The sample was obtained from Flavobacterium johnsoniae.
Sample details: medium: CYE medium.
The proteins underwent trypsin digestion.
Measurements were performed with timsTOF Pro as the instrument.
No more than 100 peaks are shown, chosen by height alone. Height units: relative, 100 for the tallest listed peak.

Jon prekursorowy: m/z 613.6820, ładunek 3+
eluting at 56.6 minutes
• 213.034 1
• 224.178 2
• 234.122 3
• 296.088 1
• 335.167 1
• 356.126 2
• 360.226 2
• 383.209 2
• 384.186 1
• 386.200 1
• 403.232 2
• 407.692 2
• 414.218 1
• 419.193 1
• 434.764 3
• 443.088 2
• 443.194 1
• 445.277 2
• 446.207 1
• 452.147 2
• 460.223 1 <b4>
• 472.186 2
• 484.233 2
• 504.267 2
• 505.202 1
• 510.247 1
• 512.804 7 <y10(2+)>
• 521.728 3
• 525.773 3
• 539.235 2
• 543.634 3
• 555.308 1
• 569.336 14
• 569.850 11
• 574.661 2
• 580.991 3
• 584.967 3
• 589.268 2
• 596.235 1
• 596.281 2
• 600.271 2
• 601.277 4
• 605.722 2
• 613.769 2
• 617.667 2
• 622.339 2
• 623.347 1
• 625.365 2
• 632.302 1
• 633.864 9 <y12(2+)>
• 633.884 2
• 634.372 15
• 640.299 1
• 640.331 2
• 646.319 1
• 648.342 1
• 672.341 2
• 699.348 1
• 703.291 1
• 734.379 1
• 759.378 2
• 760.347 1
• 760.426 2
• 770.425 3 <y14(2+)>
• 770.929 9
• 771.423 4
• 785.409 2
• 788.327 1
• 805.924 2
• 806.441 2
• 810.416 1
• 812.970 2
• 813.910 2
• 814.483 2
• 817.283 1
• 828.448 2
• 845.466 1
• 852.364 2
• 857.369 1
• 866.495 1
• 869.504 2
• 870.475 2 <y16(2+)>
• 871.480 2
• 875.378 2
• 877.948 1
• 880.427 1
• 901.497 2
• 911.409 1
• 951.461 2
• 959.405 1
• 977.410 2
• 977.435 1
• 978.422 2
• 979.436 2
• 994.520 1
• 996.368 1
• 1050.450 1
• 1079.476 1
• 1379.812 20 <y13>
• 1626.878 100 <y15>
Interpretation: VISC[+57.0215]IELRPGQGAVIAR
Assignment confidence: probable
Alternative assignments: none close
PTMs: carbamidomethylation on C4; Calculated monoisotopic mass: 1838.0196 Da; Mass error: +2.5 ppm; Cleavages seen: 6 of 16; Protein: Large ribosomal subunit protein uL2 (rplB, A5FMZ7); Protein's organism: Flavobacterium johnsoniae; Measured neutral mass: 1838.024 Da; Cleavage: one end was not made by the enzyme; Stretches of unproven order: E6-L7, R8-R17